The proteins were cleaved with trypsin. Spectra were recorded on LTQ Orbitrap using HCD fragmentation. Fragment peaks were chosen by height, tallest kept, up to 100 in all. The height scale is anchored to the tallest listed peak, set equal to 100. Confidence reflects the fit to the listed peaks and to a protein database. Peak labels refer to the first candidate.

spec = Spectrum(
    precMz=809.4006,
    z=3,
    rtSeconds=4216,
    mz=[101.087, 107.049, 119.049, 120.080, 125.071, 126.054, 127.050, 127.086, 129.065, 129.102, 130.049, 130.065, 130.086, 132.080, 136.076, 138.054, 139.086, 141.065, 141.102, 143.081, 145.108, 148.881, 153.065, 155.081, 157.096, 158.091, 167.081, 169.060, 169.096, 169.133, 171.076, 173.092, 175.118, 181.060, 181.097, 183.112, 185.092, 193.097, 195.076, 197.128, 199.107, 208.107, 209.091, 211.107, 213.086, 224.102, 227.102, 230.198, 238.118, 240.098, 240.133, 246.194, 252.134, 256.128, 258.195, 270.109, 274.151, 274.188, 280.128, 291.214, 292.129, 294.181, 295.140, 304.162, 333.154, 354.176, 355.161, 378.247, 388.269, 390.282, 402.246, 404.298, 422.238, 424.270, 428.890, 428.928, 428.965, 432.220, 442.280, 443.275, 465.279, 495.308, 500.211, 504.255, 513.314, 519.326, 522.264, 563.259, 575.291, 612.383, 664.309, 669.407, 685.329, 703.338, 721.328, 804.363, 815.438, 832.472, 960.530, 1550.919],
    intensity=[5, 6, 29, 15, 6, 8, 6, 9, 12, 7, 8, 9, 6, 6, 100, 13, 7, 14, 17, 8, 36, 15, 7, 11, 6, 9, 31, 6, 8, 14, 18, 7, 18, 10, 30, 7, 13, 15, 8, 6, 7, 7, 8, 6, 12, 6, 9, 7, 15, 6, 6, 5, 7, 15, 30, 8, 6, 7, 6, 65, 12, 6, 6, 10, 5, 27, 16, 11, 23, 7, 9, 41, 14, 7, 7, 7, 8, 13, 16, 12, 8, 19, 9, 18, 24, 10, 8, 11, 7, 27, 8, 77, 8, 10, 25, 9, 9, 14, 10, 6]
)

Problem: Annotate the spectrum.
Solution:
136.076: imm Y
145.108: intact tag
158.091: y1-NH3
175.118: y1
230.198: a1
238.118: internal PSA-H2O
256.128: internal PSA
258.195: b1
304.162: y2
424.270: b3-H2O
432.220: y3
442.280: b3
495.308: b4-H2O
513.314: b4
563.259: y4
612.383: b5
664.309: y5
669.407: b6
721.328: y6
804.363: y7-CH4SO
832.472: b7
960.530: b8

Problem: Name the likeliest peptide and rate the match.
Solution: [+144.1021]-IPSAVGYQPTLATDM[+15.9949]GTMQER (confidence 0.99)